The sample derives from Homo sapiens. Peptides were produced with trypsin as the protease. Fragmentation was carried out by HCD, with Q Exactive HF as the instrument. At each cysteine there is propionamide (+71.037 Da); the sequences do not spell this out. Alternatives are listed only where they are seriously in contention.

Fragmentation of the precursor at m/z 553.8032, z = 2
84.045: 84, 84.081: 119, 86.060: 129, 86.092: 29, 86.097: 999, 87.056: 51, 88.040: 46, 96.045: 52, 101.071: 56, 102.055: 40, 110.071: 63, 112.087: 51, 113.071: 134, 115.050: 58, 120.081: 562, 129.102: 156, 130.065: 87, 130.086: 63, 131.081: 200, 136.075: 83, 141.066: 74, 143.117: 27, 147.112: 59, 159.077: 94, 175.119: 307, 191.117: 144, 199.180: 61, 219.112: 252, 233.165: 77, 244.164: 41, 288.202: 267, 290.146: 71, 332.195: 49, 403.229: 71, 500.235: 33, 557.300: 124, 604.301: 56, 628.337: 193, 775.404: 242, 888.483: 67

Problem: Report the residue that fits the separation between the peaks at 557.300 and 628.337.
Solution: Gap 71.037: alanine (A), residue mass 71.037.

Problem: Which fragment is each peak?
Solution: 175.119 is y(1) +R; 288.202 is y(2) +L; 403.229 is y(3) +D; 557.300 is y(5) +GP; 628.337 is y(6) +A; 775.404 is y(7) +F; 888.483 is y(8) +I; 219.112 is b(2) +FA; 332.195 is b(3) +I; 191.117 is a(2); 86.097 is imm. L/I; 88.040 is imm. D; 112.087 is imm. R-17; 120.081 is imm. F

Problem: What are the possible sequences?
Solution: FAIFAGPDLR
Confidence in the match: 99%
Alternative assignments: n/a

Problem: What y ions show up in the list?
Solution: y1, y2, y3, y5, y6, y7 and y8.

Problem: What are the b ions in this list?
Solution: b2 and b3.

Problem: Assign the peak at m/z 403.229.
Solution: The m/z 403.229 peak is y(3), meaning the last 3 residues (DLR), charge 1+.